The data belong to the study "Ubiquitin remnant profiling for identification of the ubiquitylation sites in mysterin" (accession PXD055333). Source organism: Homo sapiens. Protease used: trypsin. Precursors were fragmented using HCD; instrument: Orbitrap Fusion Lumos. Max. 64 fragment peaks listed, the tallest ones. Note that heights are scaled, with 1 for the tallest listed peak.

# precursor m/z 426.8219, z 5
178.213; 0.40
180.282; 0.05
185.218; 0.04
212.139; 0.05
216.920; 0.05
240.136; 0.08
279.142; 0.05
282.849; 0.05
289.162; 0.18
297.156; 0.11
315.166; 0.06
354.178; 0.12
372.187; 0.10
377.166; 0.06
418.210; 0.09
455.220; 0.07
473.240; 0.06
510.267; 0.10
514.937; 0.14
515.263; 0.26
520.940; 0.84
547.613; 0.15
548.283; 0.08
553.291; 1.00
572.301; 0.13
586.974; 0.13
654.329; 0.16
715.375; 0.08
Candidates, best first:
* EK(+114.04)TPPRPQGQRPEPENR (0.99)
Elemental formula: C88H144N32O30
Intensity explained: 64%
Source protein: E3 ubiquitin-protein ligase RNF185 (RNF185, Q96GF1)
Neutral mass: 2129.073 Da
Marked peaks:
m/z 553.291: b9++
m/z 520.940: y13+++
m/z 515.263: y4
m/z 289.162: y2
m/z 654.329: y11++
m/z 586.974: y15+++
m/z 354.178: b2-H2O
m/z 372.187: b2
m/z 418.210: y3
m/z 455.220: b3-H2O
m/z 473.240: b3